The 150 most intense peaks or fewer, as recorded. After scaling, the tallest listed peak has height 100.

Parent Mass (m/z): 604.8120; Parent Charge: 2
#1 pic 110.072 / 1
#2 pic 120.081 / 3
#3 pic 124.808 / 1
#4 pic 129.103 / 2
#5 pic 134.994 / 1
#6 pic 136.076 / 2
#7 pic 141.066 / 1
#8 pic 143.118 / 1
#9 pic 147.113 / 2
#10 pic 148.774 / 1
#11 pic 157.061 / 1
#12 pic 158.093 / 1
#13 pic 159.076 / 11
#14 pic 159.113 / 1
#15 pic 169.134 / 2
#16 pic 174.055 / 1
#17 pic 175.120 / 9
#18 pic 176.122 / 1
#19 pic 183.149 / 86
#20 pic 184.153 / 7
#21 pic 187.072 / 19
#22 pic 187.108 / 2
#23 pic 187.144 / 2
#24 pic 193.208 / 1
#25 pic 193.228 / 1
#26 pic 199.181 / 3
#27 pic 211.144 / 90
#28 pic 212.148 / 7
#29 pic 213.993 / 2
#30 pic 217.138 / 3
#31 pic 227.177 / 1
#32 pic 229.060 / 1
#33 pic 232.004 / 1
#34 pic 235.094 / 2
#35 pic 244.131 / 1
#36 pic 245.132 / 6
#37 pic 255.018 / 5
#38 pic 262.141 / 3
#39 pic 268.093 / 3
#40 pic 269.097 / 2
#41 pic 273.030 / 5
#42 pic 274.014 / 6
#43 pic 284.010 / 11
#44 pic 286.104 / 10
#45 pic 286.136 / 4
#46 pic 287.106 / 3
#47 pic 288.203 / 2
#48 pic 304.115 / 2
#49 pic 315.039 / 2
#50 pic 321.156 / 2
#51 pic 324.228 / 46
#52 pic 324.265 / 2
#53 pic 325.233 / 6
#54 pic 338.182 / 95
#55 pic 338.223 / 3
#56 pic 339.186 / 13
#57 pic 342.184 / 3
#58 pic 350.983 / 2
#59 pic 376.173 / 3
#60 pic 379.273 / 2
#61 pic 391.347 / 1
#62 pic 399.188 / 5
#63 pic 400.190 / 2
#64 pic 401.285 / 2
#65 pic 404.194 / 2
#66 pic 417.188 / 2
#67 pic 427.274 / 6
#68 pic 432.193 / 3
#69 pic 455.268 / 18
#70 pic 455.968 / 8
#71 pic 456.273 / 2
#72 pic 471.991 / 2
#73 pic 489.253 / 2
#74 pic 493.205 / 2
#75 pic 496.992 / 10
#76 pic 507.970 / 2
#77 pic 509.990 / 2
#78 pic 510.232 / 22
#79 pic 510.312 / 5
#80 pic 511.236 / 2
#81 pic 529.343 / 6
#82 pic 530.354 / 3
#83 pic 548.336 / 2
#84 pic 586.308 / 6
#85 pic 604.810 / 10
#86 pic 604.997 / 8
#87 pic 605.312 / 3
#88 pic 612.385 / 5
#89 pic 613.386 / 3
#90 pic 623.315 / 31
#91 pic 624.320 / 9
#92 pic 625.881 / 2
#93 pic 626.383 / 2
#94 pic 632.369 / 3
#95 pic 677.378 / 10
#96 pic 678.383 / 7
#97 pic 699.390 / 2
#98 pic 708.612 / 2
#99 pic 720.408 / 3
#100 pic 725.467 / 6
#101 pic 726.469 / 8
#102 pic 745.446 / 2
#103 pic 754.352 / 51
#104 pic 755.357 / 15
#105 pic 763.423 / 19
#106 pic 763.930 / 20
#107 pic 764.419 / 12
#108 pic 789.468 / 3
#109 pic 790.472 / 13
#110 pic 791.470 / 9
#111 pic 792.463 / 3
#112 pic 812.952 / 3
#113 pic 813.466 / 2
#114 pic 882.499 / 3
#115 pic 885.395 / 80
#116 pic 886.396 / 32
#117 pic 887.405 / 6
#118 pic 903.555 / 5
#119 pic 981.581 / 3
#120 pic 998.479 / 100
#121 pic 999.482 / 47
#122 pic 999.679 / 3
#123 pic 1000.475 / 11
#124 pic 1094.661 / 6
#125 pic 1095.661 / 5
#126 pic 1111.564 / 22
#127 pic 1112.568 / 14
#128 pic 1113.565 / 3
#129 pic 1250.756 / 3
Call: PLLMMLGDYR
Chance of being right: 0.99
Also possible: none
Formula: C54H89N13O14S2; Mass error: +0.1 ppm; Protein match: Transformation/transcription domain-associated protein (TRRAP, Q9Y4A5); Location: 1429-1438; Protein's organism: Homo sapiens; Measured neutral mass: 1207.609 Da; Order taken from the database: G7-D8
Fragment annotation: y1 +R = 175.120, y2 +Y = 338.182, y4 +GD = 510.232, y5 +L = 623.315, y6 +M = 754.352, y7 +M = 885.395, y8 +L = 998.479, y9 +L = 1111.564, b2 +PL = 211.144, b3 +L = 324.228, b4 +M = 455.268, b5 +M = 586.308, b6 +L = 699.390, y1-NH3 = 158.093, y2-NH3 = 321.156, y4-NH3 = 493.205, a2 = 183.149, a4 = 427.274, p++ = 604.810, int. LL-CO = 199.181, int. LM-CO = 217.138, int. LL = 227.177, int. LM = 245.132, int. LMM = 376.173, int. LLMM = 489.253, imm Y = 136.076, y1 M+1 = 176.122, a2 M+1 = 184.153, b2 M+1 = 212.148, b3 M+1 = 325.233, y2 M+1 = 339.186, b4 M+1 = 456.273, y4 M+1 = 511.236, p++ M+1 = 605.312, y5 M+1 = 624.320, y6 M+1 = 755.357, y7 M+1 = 886.396, y7 M+2 = 887.405, y8 M+1 = 999.482, y9 M+1 = 1112.568, y9 M+2 = 1113.565

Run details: Derived from Homo sapiens. The sample was digested using trypsin. How were the ions fragmented? By HCD.